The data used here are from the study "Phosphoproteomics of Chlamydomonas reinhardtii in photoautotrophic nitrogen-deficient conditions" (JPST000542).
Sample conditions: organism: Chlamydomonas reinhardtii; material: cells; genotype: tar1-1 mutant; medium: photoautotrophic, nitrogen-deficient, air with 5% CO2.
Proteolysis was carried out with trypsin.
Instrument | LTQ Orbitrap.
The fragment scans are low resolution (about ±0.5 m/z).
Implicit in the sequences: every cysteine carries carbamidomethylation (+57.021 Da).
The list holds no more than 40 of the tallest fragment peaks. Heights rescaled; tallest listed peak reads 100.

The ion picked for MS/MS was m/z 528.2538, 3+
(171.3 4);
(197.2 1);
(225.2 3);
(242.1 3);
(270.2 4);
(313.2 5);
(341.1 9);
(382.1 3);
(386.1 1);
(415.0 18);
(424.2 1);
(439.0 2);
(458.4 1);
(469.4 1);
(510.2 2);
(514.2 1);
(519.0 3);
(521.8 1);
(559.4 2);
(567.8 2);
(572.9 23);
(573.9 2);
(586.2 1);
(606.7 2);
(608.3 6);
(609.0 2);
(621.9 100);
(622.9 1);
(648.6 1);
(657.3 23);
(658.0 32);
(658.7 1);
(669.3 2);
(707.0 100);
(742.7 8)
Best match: VAVAPAAPARS[+79.9663]AS[+79.9663]VR
Confidence in the match: 0.90
Chemical formula: C61H109N21O24P2 | Monoisotopic mass: 1581.7430 Da
Fragment matches: 171.3 (b(2)+) | 242.1 (a(3)+) | 270.2 (b(3)+) | 313.2 (a(4)+) | 341.1 (b(4)+) | 415.0 (y(11)+++) | 572.9 (y(11)-H3PO4++) | 608.3 (y(12)-H3PO4++) | 621.9 (y(11)++) | 657.3 (y(12)++) | 707.0 (y(13)++) | 742.7 (y(14)++)